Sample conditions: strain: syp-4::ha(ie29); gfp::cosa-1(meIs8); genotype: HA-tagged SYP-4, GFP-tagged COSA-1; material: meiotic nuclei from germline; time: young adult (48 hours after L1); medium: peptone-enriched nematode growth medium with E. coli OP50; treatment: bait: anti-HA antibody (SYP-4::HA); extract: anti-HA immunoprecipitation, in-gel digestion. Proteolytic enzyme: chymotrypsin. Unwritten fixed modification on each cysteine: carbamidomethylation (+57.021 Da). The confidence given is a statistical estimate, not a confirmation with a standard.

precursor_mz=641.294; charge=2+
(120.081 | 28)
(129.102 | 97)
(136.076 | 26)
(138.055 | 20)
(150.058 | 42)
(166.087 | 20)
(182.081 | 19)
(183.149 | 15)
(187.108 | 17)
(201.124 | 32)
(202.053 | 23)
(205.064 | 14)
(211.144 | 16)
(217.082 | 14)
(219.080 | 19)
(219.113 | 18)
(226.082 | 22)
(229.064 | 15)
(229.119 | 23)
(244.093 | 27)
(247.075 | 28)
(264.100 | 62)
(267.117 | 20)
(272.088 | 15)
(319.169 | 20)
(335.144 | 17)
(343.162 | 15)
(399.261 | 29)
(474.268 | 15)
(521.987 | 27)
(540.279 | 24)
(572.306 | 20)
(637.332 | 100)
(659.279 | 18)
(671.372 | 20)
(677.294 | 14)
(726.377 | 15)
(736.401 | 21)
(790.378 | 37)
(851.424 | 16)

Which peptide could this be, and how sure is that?
AM(ox)KNESLVENM
Confidence: 99%

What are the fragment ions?
150.06: y1+, 219.08: b2+, 247.08: y2-NH3+, 264.10: y2+, 343.16: internal-VEN, 659.28: b6-H2O+, 677.29: b6+, 726.38: b7-CH4SO+, 790.38: b7+